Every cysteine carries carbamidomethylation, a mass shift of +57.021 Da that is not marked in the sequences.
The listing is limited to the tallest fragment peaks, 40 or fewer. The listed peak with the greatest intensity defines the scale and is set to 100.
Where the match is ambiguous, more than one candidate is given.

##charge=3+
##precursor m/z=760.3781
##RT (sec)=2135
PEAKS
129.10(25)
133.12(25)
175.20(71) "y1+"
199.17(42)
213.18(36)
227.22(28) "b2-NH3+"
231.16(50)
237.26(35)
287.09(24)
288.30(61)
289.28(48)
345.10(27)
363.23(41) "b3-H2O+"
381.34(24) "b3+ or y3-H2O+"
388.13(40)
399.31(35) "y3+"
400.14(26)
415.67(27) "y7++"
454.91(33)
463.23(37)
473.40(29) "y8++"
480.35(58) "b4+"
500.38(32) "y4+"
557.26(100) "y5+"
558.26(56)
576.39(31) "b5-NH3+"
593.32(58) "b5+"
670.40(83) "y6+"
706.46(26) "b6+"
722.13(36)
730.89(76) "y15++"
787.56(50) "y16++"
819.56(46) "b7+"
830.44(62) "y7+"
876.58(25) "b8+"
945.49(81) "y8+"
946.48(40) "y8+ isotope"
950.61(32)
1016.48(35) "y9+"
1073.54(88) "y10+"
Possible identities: {"DKHVIIIGGGDTGADCLGTSHR": 0.99}
Monoisotopic mass: 2278.1124 Da | Precursor error: +0.0 ppm | Protein match: Glutamate synthase, small subunit (MSMEG_6458, A0R683) | Observed mass: 2278.112 Da

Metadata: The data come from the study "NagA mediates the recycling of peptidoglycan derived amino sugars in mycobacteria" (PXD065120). The sample was sourced from Mycolicibacterium smegmatis. The sample: material: whole cells; medium: Middlebrook 7H9; time: mid-exponential phase (OD600 0.8); genotype: wild type. The proteins had been digested by trypsin. Acquired on Orbitrap Fusion. The fragment scans are low resolution (about ±0.5 m/z).